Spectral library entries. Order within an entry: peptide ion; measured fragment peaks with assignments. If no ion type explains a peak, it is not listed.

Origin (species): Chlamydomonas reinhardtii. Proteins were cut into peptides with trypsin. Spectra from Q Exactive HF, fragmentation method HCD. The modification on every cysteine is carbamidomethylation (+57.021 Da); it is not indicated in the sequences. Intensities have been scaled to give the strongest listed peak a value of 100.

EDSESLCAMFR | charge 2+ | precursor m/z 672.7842
(102.056 81%)(a1) (112.087 18%)(imm R-NH3) (120.081 26%)(imm F) (158.092 21%)(y1-NH3) (175.119 98%)(y1) (217.082 65%)(a2)
(227.066 21%)(b2-H2O) (245.076 28%)(b2) (314.097 39%)(b3-H2O) (322.187 33%)(y2) (453.226 34%)(y3) (524.265 48%)(y4)
(684.295 100%)(y5) (797.375 45%)(y6) (884.413 96%)(y7)
ID confidence: very strong, 99%